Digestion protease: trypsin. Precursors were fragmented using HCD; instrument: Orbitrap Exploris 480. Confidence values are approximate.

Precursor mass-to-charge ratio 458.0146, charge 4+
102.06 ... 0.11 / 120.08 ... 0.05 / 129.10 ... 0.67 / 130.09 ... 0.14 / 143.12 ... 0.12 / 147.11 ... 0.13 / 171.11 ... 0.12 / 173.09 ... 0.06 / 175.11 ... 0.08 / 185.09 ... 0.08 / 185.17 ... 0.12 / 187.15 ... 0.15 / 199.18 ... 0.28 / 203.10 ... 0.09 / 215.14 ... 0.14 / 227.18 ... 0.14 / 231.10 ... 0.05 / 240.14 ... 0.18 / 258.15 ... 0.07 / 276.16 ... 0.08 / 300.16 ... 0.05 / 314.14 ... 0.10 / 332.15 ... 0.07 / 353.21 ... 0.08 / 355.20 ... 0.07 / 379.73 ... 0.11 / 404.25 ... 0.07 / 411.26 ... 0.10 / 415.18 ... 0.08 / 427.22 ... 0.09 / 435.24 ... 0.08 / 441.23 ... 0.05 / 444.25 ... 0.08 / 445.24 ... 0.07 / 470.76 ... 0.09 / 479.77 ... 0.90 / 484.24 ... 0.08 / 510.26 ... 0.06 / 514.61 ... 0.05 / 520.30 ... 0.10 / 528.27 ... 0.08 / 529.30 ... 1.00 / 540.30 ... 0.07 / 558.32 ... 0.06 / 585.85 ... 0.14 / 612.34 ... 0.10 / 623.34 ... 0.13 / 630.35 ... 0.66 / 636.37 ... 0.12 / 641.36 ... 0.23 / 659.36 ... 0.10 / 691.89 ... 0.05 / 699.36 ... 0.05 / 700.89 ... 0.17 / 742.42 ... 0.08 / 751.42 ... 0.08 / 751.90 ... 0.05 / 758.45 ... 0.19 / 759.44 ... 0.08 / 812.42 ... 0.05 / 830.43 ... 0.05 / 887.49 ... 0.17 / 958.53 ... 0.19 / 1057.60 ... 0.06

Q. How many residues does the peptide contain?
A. It contains 16 residues.

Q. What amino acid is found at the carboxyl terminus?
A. Lysine (K).

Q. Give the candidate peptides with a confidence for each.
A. ILTTETLVAEKPEKEK [0.99]

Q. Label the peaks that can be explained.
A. 529.30 = y9^2 | 479.77 = y8^2 | 129.10 = y1-H2O | 630.35 = y5 | 199.18 = a2 | 641.36 = b6-H2O | 758.45 = y6 | 958.53 = y8 | 887.49 = y7 | 700.89 = y12^2 | 187.15 = int(LT-CO) | 227.18 = b2 | 130.09 = y1-NH3 | 585.85 = y10^2 | 215.14 = int(LT) | 147.11 = y1 | 171.11 = int(VA) | 143.12 = int(VA-CO) | 636.37 = y11^2 | 102.06 = immonium E | 379.73 = y6^2 | 659.36 = b6 | 314.14 = int(TTE-H2O) | 520.30 = y9-H2O^2 | 411.26 = b4-H2O | 612.34 = y5-H2O | 203.10 = int(TT) | 470.76 = y8-H2O^2 | 185.09 = int(TT-H2O) | 484.24 = int(EKPE) | 742.42 = y13-H2O^2 | 276.16 = y2 | 751.42 = y13^2 | 175.11 = int(TT-CO) | 353.21 = y9^3 | 435.24 = y7-H2O^2 | 444.25 = y7^2 | 540.30 = b5-H2O | 404.25 = y3 | 332.15 = int(TTE) | 355.20 = int(EKP) | 258.15 = y2-H2O | 558.32 = b5 | 1057.60 = y9 | 691.89 = y12-H2O^2 | 231.10 = int(TE) | 300.16 = int(VAE)